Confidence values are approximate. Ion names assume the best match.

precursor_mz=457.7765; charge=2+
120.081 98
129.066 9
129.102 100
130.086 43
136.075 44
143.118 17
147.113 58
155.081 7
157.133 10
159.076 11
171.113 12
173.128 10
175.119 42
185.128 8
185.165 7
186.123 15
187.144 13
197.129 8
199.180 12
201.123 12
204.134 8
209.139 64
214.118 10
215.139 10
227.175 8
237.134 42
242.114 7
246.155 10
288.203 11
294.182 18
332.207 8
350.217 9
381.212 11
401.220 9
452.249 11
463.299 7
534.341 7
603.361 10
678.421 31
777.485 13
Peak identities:
147.11  y1 +K
294.18  y2 +F
381.21  y3 +S
452.25  y4 +A
678.42  y6 +LL
777.49  y7 +V
237.13  b2 +HV
350.22  b3 +L
463.30  b4 +L
534.34  b5 +A
129.10  y1-H2O
130.09  y1-NH3
332.21  b3-H2O
603.36  b6-H2O
209.14  a2
157.13  LA-CO internal
159.08  AS internal
185.13  LA internal
199.18  LL-CO internal
227.18  LL internal
120.08  Imm-F
Possible identities:
* HVLLASFK, probability 0.99
Error: -0.1 ppm

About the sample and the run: Organism of origin: Arabidopsis thaliana. The protease used was trypsin. Instrument: Orbitrap Exploris 480 (fragmentation by HCD).